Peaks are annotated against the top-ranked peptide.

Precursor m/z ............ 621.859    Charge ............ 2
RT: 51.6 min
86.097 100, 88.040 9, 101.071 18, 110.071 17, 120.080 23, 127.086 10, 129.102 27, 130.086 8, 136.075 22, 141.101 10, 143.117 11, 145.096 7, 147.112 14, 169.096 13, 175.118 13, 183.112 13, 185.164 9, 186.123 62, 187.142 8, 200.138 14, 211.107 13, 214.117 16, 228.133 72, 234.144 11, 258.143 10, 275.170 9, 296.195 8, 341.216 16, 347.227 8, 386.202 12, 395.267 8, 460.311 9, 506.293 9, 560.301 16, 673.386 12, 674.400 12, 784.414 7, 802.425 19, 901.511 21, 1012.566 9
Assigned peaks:
imm. L/I	86.097
imm. D	88.040
imm. Q	101.071
y1-18	129.102
y1-17	130.086
y1	147.112
a2	186.123
b2	214.117
y2	234.144
y3	347.227
y4	460.311
y10-18^2+	506.293
y6	674.400
y10-17	1012.566
Likeliest peptide: NVQGAVDVLLSK
Match probability: 0.95
Modified residues: none
Formula: C54H95N15O18
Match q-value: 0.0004
Source protein: V-type proton ATPase subunit G (PHATR_44050, B5Y573)
Position in protein: 91-102
Stretches of unproven order: N1-V2, Q3-V6, D7-V8
Likely also present: LNLVELGVEQK (2+), giving b2 228.133, y2 275.170, b3 341.216, y5 560.301, y6 673.386, y7 802.425

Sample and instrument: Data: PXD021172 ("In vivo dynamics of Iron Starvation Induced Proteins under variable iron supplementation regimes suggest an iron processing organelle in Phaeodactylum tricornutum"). The sample was taken from Phaeodactylum tricornutum. Cleavage enzyme: trypsin. Mass spectrometer used: Q Exactive Plus.